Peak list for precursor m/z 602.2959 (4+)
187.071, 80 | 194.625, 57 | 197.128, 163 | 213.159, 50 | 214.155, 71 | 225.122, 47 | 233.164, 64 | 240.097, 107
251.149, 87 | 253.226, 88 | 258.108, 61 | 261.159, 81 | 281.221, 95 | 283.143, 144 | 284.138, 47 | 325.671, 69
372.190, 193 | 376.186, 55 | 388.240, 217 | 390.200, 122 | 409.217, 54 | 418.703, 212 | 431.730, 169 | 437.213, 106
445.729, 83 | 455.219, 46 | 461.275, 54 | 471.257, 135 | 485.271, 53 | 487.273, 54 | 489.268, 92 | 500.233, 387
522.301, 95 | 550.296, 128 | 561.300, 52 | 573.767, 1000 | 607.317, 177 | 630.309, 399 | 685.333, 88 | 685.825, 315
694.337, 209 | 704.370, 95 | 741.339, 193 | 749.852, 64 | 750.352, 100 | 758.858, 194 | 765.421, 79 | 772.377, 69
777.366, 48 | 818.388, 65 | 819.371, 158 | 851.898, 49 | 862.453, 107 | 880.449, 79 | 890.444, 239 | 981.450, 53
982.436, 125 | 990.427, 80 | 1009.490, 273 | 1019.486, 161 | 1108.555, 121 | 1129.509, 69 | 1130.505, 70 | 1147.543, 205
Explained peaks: 388.240 -> y3, 194.625 -> y3(2+), 325.671 -> y5(2+), 418.703 -> y7(2+), 500.233 -> y8(2+), 573.767 -> y9(2+), 630.309 -> y10(2+), 694.337 -> y11(2+), 758.858 -> y12(2+), 851.898 -> y13(2+), 187.071 -> b2, 437.213 -> b4, 550.296 -> b5, 607.317 -> b6, 704.370 -> b7, 890.444 -> b8, 445.729 -> b8(2+), 1019.486 -> b9, 1147.543 -> b10, 818.388 -> y7-H2O, 819.371 -> y7-NH3, 981.450 -> y8-H2O, 982.436 -> y8-NH3, 1129.509 -> y9-NH3, 685.333 -> y11-H2O(2+), 685.825 -> y11-NH3(2+), 749.852 -> y12-H2O(2+), 750.352 -> y12-NH3(2+), 777.366 -> b13-NH3(2+), 409.217 -> a4, 522.301 -> a5, 862.453 -> a8, 233.164 -> internal-IF-CO, 240.097 -> internal-EQ-H2O, 251.149 -> internal-LH, 258.108 -> internal-EQ, 261.159 -> internal-IF, 284.138 -> internal-PW, 1130.505 -> y9-NH3+i
Leading candidate: GELHLGPWEQIFYGEFDGRR
Chance of being right: 0.99
Modifications: none
Elemental formula: C111H156N30O31
Error: -0.3 ppm
Explained intensity: 70%
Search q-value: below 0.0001
Protein: Uncharacterized protein (CT1410, Q8KCK5)
Neutral mass: 2405.154 Da
Residues the ladder does not order: G1-E2, L3-H4, G14-E15, F16-D17, G18-R20

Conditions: Sample: Chlorobaculum tepidum TLS. Proteins were proteolysed with trypsin. Which fragmentation method? HCD.